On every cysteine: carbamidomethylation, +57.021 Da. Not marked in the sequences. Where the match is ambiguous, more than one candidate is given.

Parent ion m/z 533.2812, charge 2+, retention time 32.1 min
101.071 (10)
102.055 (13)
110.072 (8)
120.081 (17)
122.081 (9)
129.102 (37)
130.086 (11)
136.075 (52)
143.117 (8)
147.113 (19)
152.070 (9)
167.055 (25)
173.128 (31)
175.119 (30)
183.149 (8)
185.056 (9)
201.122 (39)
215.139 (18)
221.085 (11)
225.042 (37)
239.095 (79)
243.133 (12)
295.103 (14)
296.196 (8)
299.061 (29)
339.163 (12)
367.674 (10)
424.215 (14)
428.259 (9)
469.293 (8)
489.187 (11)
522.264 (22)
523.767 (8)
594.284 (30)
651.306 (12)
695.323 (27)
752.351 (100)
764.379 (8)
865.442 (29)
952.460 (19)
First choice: LSIGTGSTSSR (prob. 99%)
Mods: none
Calculated monoisotopic mass: 1064.5462 Da
Observed mass: 1064.548 Da
Order taken from the database: G6-S10
Fragment matches: a2 (173.128) | y1 (175.119) | b2 (201.122) | b3-H2O (296.196) | y7-H2O++ (339.163) | y8-H2O++ (367.674) | y9-H2O++ (424.215) | y6 (594.284) | y7 (695.323) | y8 (752.351) | y9 (865.442) | y10 (952.460)

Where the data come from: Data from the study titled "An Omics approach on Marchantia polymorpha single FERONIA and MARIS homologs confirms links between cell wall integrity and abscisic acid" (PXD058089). The material is from Marchantia polymorpha. The digesting enzyme was trypsin. Fragmentation: HCD; instrument: Q Exactive Plus.